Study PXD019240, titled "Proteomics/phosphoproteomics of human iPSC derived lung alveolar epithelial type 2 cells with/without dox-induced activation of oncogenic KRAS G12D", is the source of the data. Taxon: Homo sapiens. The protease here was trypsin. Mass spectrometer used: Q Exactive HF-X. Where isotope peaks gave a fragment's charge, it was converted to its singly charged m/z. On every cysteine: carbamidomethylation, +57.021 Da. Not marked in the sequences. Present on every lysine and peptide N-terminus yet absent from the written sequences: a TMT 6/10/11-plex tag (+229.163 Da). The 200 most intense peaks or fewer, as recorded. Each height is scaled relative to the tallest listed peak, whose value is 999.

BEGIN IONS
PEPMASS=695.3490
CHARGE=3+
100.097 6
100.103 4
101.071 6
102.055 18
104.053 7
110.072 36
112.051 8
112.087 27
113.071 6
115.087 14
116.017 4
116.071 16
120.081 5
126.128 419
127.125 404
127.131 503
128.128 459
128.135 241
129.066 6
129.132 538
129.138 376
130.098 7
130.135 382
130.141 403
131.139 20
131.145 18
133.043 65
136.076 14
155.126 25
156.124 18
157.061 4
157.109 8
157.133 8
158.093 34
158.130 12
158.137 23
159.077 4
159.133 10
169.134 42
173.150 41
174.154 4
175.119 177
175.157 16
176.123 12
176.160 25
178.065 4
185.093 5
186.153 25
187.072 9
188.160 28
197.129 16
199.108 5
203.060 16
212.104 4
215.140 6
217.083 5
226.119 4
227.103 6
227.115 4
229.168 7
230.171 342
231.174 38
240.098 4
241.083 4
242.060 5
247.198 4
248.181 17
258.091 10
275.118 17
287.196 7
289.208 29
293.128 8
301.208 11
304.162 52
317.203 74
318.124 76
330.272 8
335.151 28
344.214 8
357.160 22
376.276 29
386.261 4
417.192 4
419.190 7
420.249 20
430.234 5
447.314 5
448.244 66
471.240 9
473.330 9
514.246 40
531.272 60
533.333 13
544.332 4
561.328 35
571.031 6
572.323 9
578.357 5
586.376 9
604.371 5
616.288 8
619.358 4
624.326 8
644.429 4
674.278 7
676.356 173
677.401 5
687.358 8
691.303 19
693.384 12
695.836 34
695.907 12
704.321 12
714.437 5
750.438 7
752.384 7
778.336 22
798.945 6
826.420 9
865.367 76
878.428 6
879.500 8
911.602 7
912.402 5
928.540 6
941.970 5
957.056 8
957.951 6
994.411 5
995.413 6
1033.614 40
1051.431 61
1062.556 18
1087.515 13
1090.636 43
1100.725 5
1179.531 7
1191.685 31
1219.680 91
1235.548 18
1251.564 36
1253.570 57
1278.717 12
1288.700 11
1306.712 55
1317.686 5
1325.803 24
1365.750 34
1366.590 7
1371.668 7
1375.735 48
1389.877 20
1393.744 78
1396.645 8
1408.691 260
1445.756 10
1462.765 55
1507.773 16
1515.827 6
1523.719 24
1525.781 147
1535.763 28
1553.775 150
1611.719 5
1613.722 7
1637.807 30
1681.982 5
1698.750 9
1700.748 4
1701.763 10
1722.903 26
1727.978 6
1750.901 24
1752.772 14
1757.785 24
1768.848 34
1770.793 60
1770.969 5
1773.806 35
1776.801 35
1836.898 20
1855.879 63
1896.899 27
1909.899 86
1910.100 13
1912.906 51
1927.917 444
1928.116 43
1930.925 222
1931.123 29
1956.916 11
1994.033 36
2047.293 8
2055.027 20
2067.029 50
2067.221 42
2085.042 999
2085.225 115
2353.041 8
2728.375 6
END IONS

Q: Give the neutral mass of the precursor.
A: 2083.025 Da, where the mass equals 3 times (m/z − 1.00728).

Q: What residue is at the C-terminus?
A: Arginine [R].

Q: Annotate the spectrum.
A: 129.132 reporter, 127.131 reporter, 128.128 reporter, 126.128 reporter, 127.125 reporter, 130.141 reporter, 130.135 reporter, 129.138 reporter, 230.171 intact tag, 1408.691 y10, 128.135 reporter, 175.119 y1, 676.356 b4, 1553.775 b10, 1525.781 a10, 1219.680 b7, 1393.744 b9, 865.367 y7, 318.124 y2-NH3, 317.203 b1, 448.244 b2, 133.043 Imm-C(cam), 1051.431 y9, 531.272 y4, 1306.712 b8, 1375.735 b9-H2O, 1090.636 b6, 514.246 y4-NH3, 1033.614 b5, 231.174 intact tag M+1, 561.328 b3, 158.093 y1-NH3, 1365.750 a9, 1191.685 a7, 289.208 a1, 335.151 y2, 1535.763 b10-H2O, 112.087 Imm-R-NH3, 1523.719 y11, 778.336 y6, 357.160 CPV internal, 131.139 reporter, 420.249 a2, 691.303 y5, 131.145 reporter, 102.055 Imm-E, 533.333 a3, 1278.717 a8, 176.123 y1 M+1, 1288.700 b8-H2O, 586.376 LDK internal, 157.109 y1-H2O, 104.053 Imm-M, 674.278 y5-NH3, 995.413 y8 M+1, 430.234 b2-H2O, 994.411 y8, 544.332 KGE internal, 417.192 y3-NH3

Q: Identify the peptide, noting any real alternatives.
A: SMLDKGESSCPVCR
Assignment confidence: firm, 99%